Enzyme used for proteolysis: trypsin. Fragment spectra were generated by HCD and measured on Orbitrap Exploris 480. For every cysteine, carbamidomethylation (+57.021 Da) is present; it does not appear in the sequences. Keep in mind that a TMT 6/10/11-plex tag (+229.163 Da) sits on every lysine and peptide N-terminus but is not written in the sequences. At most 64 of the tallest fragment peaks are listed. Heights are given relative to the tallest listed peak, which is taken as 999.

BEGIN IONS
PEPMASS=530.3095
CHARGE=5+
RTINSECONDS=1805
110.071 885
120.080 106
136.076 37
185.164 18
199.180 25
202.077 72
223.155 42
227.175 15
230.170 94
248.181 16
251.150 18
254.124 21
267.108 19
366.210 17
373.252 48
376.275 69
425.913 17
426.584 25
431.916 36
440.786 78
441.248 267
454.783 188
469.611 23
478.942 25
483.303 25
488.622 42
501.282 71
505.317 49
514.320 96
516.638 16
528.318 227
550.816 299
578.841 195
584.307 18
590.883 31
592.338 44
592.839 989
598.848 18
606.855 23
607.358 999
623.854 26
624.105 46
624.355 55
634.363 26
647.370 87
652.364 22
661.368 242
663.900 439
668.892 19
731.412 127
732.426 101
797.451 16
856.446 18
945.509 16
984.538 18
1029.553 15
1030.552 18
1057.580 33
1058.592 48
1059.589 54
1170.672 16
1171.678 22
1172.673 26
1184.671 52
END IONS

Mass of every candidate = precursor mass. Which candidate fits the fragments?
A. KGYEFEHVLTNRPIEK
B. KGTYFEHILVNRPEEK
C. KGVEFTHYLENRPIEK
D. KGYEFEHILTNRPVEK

Option B. The b and y ions that match come to 2 for A, 20 for B, 2 for C and 2 for D.

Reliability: confident, 99%
Marked peaks: imm. H (110.071); imm. F (120.080); imm. Y (136.076); int IL-28 (199.180); int HI-28 (223.155); int IL (227.175); cleaved tag (230.170); int HI (251.150); int EH (267.108); y4^2 (366.210); b3^2 (373.252); y1 (376.275); b7^3 (441.248); b4^2 (454.783); b8^3 (478.942); int LVNR (483.303); y10^3 (488.622); y6^2 (501.282); y2 (505.317); b9^3 (516.638); b5^2 (528.318); y7^2 (550.816); b6^2 (592.839); y8-17^2 (598.848); y8^2 (607.358); y3 (634.363); b7-18^2 (652.364); b7^2 (661.368); y9^2 (663.900); y4 (731.412); y10^2 (732.426); y6-17 (984.538); b6 (1184.671)